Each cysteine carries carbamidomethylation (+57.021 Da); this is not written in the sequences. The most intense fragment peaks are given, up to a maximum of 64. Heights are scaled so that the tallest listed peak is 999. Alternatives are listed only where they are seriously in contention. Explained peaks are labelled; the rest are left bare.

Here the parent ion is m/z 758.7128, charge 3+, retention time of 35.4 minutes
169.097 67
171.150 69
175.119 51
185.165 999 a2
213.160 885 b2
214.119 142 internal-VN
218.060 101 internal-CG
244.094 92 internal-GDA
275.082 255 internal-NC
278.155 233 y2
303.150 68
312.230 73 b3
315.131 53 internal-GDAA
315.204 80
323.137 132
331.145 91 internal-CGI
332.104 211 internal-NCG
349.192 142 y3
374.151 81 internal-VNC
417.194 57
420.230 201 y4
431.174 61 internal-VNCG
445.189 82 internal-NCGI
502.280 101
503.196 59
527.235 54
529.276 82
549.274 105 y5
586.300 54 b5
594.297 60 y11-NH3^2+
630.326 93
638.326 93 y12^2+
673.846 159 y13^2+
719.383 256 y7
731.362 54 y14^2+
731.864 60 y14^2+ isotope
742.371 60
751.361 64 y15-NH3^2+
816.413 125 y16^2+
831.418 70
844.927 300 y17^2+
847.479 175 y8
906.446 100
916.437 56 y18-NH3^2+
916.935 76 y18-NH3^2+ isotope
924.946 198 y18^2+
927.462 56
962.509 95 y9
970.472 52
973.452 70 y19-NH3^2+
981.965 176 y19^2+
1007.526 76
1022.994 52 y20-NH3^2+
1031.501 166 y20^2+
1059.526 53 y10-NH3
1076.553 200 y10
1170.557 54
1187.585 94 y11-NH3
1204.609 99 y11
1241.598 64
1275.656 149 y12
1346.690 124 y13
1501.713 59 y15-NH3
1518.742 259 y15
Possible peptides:
1. IVVNCGIGDAAQNDKGLEAAMK [0.99]
Modifications: only the fixed ones; Formula: C94H160N28O33S2; Intensity explained: 83%; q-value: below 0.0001; Taxon: Arabidopsis thaliana; Measured neutral mass: 2273.117 Da; Residues the ladder does not order: I1-V2, G16-L17, M21-K22

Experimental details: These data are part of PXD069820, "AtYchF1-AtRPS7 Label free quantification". This one is from Arabidopsis thaliana. Sample details: material: whole seedlings; time: 11 days old. Protease for the digest: trypsin. Instrument used: Orbitrap Fusion Lumos. Fragmentation used: HCD.